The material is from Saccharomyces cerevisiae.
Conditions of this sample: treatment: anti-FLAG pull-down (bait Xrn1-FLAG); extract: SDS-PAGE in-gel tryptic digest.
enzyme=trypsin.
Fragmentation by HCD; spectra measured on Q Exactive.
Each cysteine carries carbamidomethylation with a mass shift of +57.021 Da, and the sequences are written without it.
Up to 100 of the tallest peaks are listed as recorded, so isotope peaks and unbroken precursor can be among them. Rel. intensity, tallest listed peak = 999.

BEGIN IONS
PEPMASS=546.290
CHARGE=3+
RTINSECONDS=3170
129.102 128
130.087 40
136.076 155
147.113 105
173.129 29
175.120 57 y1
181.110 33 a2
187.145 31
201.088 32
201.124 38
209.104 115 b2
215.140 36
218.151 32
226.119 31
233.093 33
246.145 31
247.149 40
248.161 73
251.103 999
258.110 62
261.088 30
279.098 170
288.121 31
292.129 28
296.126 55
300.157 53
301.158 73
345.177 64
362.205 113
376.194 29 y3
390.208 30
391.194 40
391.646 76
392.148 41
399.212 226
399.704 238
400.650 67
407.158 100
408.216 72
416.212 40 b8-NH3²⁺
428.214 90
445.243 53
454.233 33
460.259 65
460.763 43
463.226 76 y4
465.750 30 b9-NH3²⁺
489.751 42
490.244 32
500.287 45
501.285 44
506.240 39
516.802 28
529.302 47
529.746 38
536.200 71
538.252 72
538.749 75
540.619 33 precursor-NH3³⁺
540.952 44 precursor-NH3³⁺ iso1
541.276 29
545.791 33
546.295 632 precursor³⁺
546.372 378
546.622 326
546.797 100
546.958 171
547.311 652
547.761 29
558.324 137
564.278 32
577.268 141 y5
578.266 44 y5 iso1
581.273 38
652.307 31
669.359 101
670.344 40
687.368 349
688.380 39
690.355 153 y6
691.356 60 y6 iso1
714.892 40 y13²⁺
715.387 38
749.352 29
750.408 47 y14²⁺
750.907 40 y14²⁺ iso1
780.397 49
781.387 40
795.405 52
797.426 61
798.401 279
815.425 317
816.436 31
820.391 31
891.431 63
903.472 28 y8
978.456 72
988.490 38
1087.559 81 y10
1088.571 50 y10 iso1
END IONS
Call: HAVNKPSNVLNSSNR, fairly high, 90%
Mods: none; Molecular formula: C67H113N25O23; Theoretical neutral mass: 1635.8441 Da; Bonds covered: 9 of 14; Residues whose order the peaks leave open: V3-K5, P6-S7, N8-V9, S13-N14